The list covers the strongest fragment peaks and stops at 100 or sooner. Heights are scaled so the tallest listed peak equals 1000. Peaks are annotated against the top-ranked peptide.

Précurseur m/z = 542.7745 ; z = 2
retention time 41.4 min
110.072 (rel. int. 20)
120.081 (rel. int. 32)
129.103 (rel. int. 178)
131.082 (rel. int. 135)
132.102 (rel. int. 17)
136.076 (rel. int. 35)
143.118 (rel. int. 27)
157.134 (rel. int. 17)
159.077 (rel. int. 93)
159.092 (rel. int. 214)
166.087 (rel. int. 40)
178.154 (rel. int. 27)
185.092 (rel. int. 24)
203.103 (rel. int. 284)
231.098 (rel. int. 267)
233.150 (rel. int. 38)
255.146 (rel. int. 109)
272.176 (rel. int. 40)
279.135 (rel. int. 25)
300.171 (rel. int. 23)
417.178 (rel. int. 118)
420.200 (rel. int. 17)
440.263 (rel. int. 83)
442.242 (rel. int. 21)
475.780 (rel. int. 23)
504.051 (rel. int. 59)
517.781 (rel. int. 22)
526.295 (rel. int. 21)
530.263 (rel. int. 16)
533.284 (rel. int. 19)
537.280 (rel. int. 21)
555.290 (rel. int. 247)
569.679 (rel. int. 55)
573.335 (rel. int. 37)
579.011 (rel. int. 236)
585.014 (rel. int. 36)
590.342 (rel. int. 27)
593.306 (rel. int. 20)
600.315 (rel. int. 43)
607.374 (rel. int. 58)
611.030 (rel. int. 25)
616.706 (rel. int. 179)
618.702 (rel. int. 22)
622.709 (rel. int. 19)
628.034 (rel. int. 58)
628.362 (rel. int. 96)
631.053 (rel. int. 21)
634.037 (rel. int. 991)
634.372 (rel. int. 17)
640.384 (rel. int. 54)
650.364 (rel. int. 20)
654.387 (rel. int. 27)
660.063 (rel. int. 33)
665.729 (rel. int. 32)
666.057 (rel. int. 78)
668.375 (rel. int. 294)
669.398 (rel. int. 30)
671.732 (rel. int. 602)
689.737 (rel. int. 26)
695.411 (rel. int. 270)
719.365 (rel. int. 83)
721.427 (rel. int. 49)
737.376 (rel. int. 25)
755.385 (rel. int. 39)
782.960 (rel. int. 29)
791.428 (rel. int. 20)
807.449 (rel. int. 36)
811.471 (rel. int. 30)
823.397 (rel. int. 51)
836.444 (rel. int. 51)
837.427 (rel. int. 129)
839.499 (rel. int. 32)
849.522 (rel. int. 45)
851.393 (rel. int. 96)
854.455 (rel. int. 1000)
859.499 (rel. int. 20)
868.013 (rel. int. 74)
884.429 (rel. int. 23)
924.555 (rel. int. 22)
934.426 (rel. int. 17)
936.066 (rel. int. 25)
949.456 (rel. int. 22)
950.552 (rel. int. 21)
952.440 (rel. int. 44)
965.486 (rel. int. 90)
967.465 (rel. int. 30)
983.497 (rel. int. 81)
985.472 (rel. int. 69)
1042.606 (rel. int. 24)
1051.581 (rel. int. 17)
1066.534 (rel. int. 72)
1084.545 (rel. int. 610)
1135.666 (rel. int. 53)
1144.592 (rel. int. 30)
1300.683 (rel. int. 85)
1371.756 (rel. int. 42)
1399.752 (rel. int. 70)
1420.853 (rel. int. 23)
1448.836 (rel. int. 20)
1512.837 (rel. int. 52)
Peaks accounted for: imm H = 110.072; imm W = 159.092; a2 = 203.103; b2 = 231.098; y2 = 255.146; b3 = 417.178; y4 = 440.263; b4 = 530.263; y5-H2O = 537.280; y5 = 555.290; y6-H2O = 650.364; y6 = 668.375; y7-H2O = 836.444; y7-NH3 = 837.427; y7 = 854.455; b8-H2O = 949.456; y8-H2O = 965.486; b8 = 967.465; y8 = 983.497; precursor = 1084.545
Possible sequences:
1. TEWLDGKHV	99%
Mods: none
Elemental formula: C49H73N13O15
Matched intensity: 41%
Observed mass: 1083.534 Da
Stretches of unproven order: G6-K7

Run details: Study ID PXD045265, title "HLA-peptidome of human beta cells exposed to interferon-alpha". The sample was taken from Homo sapiens. Experimental condition: strain: ECN90 beta-cell line; material: pancreatic beta cells; treatment: interferon-alpha; fraction: odd HPLC fractions pool. Measurement was carried out with no protease digestion. Measured on Q Exactive HF.